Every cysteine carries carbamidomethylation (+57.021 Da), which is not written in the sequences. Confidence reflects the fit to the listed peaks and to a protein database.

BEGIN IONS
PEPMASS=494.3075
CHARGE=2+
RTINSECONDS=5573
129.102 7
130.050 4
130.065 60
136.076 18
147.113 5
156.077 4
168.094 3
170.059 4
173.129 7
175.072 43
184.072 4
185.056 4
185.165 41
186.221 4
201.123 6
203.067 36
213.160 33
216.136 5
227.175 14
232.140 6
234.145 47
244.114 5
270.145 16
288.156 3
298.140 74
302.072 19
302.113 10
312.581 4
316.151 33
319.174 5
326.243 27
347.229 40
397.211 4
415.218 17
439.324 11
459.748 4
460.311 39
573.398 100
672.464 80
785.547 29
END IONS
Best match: DSLVILLSK (firm, 99%)
Chemical formula: C45H82N10O14
Species: Liquorilactobacillus hordei
Measured neutral mass: 986.600 Da
Order taken from the database: D1-S2
Explained peaks: 147.11 -> y1, 234.15 -> y2, 347.23 -> y3, 460.31 -> y4, 573.40 -> y5, 672.46 -> y6, 785.55 -> y7, 203.07 -> b2, 316.15 -> b3, 415.22 -> b4, 129.10 -> y1-H2O, 216.14 -> y2-H2O, 185.06 -> b2-H2O, 298.14 -> b3-H2O, 397.21 -> b4-H2O, 175.07 -> a2, 288.16 -> a3, 173.13 -> int. SL-CO, 185.17 -> int. LV-CO, 201.12 -> int. SL, 213.16 -> int. LV, 227.18 -> int. IL, 326.24 -> int. LVI

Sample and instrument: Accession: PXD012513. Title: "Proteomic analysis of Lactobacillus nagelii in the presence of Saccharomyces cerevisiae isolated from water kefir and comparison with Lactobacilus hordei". The sample: organism: Liquorilactobacillus hordei; strain: TMW 1.1822; material: whole culture cells; treatment: none (single culture); time: 10 hour; medium: water kefir medium. Digest: trypsin. These are HCD spectra acquired on Q Exactive HF.